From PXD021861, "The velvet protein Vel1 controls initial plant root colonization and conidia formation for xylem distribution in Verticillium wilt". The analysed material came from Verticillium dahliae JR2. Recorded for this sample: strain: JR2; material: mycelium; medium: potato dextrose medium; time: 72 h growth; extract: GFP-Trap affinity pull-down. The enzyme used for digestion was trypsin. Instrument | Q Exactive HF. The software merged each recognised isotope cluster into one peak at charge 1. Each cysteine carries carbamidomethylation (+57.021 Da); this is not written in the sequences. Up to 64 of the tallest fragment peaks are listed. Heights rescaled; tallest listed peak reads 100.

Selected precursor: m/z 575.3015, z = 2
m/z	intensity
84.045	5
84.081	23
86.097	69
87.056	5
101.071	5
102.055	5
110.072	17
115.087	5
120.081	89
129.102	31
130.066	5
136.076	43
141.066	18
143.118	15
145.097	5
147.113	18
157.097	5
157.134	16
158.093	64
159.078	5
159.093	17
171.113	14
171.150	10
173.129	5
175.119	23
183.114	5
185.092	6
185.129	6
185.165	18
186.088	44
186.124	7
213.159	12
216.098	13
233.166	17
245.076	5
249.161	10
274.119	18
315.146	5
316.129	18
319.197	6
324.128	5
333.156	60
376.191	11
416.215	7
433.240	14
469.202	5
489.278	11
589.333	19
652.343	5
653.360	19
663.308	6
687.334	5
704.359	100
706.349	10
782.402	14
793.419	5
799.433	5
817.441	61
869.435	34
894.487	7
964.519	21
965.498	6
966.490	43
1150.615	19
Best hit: NAFLN[Deamidated]GVNTAK
Assignment confidence: 90%
Chemical formula: C50H80N14O17; Monoisotopic mass: 1148.5826 Da; Precursor error: +5.1 ppm; Matched intensity: 57%; Cleavages seen: 7 of 10; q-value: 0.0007; Protein: Glutamate dehydrogenase (BJF96_g5908, A0A2J8CWT2); Protein positions: 405-415; Observed mass: 1148.588 Da; Residues the ladder does not order: N1-A2, G6-V7, T9-A10
Peak assignments: y7 704.359, imm(F) 120.081, imm(L/I) 86.097, a2 158.093, y8 817.441, b3 333.156, b2 186.088, y1-H2O 129.102, imm(K-NH3) 84.081, y9 964.519, y6 589.333, y1 147.113, b3-NH3 316.129, y4 433.240, internal NT 216.098, y4-NH3 416.215, y3 319.197, y8-H2O 799.433, y7-NH3 687.334, b3-H2O 315.146, a1 87.056, internal GV 157.097